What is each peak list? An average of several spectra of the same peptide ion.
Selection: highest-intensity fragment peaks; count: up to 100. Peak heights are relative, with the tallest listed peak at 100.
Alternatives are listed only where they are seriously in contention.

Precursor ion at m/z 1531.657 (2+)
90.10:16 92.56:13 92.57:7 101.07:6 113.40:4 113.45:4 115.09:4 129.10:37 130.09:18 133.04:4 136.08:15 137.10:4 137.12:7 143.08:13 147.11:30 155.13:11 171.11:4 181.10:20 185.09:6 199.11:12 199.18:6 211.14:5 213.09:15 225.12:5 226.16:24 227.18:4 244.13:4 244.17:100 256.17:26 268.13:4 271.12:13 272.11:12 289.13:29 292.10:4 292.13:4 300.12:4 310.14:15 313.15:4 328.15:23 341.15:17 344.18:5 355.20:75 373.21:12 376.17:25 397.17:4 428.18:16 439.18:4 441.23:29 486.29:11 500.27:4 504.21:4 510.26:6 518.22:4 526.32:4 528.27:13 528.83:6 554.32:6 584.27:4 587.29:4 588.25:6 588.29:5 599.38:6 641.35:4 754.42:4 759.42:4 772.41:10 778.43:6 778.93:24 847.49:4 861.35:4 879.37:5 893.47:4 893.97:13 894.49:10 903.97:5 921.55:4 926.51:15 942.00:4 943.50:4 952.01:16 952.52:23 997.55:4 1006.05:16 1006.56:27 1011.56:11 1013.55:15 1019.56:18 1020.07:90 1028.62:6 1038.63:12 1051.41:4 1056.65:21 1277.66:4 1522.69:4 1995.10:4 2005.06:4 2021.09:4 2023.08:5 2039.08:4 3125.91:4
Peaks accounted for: y1 147.11, y2 244.17, y3 373.21, y4 486.29, y5 599.38, y8 926.51, y9 1013.55, y11 1277.66, b2 289.13, b3 376.17, b5 588.25, b7 879.37, b9 1051.41, y1-18 129.10, y1-17 130.09, y2-18 226.16, y3-18 355.20, b2-18 271.12, b2-17 272.11, b7-18 861.35, a1 133.04, int SPD 300.12, int PTE-18 310.14, int PTE 328.15, int PDQ 341.15, int TEL 344.18, int SPDQ 428.18, int PTEL 441.23, int PDQY 504.21, int PTELI 554.32, immonium Q 101.07, immonium Y 136.08
Sequence: C(cam)KSPDQYGDN(deam)C(cam)EVCGATYSPTELIEPK (confident, 99%)
Monoisotopic mass: 3061.2991 Da
Protein match: Methionine--tRNA ligase (metG, P00959)
Protein positions: 149-175
Species: Escherichia coli
Order taken from the database: C1-K2, P4-D5, Q6-Y7, G8-D9, N10-A16, T17-Y18, P20-E22

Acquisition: The biological source of the sample is Escherichia coli. Fragmented using HCD.